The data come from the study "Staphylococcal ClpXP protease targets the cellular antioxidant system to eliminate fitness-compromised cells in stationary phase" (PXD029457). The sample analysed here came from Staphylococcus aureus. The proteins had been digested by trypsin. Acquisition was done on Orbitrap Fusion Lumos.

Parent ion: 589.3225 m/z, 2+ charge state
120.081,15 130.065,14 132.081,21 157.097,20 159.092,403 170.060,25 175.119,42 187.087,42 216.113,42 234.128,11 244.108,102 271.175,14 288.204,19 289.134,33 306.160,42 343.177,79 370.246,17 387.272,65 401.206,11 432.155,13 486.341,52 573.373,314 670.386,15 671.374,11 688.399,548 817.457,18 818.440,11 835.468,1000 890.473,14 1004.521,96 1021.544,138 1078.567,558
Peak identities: 175.119 y1 +R; 288.204 y2 +L; 387.272 y3 +V; 486.341 y4 +V; 573.373 y5 +S; 688.399 y6 +D; 835.468 y7 +F; 1021.544 y8 +W; 1078.567 y9 +G; 157.097 b2 +VG; 343.177 b3 +W; 271.175 y2-NH3; 370.246 y3-NH3; 670.386 y6-H2O; 671.374 y6-NH3; 817.457 y7-H2O; 818.440 y7-NH3; 1004.521 y8-NH3; 216.113 internal GW-CO; 244.108 internal GW; 401.206 internal DSVV; 120.081 imm F; 159.092 imm W
Proposed sequence: VGWFDSVVLR
P(correct): 0.99
Could also be: none
PTMs: none | Formula: C56H84N14O14 | Precursor mass error: +1.1 ppm | Explained intensity: 94% | Bonds covered: 9 of 9 | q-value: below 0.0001 | Measured neutral mass: 1176.630 Da